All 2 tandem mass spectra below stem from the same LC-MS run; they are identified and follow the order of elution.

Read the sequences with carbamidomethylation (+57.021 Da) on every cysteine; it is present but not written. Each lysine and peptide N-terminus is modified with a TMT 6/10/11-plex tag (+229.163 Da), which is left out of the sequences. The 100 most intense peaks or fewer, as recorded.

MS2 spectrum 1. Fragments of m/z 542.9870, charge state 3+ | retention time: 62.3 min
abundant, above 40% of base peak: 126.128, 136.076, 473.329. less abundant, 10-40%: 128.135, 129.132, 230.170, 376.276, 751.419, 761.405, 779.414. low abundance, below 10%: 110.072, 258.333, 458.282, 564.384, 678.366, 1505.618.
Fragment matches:
376.276 y1
473.329 y2
458.282 b2
678.366 b4
779.414 b5
761.405 b5-H2O
751.419 a5
136.076 imm. Y
230.170 whole tag
126.128 reporter
128.135 reporter
129.132 reporter
ID: DLYGTLYVPK
Certainty: 99%
Next best: -

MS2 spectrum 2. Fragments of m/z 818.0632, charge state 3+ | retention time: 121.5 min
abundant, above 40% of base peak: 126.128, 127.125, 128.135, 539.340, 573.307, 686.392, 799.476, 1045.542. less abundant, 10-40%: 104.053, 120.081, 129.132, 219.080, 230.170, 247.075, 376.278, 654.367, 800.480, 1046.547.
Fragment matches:
376.278 y1
539.340 y2
654.367 y3
573.307 b3
686.392 b4
799.476 b5
1045.542 b7
219.080 internal-MD-CO
247.075 internal-MD
104.053 imm. M
120.081 imm. F
230.170 whole tag
126.128 reporter
127.125 reporter
128.135 reporter
129.132 reporter
800.480 b5 iso1
1046.547 b7 iso1
ID: LDDILMDMGMTDAFDYK
Certainty: 90%
Next best: -

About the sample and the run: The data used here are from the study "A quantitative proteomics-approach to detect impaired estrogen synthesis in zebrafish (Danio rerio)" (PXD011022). The sample analysed here came from Danio rerio. Zebrafish were exposed for 21 days to the aromatase inhibitor fadrozole at 0, 0.1, 1 and 10 µg/L in a fish short-term reproduction assay to link aromatase inhibition with reproductive effects. Liver and gonad proteomes of each sex were quantified by TMT-6plex, with the dose groups and replicates pooled into one multiplexed run per tissue. Tissue homogenized in urea/thiourea/CHAPS/TEAB; TCEP reduction, iodoacetamide alkylation, overnight trypsin digestion; TMT-6plex labelling and pooling; nanoLC gradient 5–95% acetonitrile, data-dependent acquisition on Q Exactive. Experimental condition: material: liver; time: 21 days exposure. The peptides result from digestion with trypsin. Which instrument? Q Exactive.